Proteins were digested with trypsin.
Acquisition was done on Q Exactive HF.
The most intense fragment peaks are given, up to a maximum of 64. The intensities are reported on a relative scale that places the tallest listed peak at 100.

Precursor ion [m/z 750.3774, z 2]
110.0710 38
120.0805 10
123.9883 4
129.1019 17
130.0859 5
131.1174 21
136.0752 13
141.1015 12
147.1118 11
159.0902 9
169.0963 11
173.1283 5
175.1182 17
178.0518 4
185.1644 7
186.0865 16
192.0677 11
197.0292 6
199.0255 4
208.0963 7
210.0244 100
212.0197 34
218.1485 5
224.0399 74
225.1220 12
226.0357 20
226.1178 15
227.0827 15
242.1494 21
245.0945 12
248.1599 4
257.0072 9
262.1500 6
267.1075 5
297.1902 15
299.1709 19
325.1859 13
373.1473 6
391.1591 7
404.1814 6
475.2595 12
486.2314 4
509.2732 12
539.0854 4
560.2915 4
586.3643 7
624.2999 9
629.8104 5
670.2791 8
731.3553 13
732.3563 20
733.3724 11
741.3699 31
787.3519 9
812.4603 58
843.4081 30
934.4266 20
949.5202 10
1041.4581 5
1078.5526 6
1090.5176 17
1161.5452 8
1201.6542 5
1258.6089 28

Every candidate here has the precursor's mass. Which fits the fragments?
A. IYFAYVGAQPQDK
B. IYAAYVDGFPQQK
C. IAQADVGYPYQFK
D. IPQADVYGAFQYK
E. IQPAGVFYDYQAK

E.

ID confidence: 0.99
Marked peaks:
120.0805	imm F
129.1019	y1-H2O
130.0859	y1-NH3
136.0752	imm Y
147.1118	y1
218.1485	y2
225.1220	b2-NH3
226.1178	int. PAG
242.1494	b2
325.1859	int. PAGV
509.2732	y4
624.2999	y5
629.8104	y11 2+
741.3699	precursor-H2O 2+
787.3519	y6
934.4266	y7
1090.5176	y9
1161.5452	y10
1258.6089	y11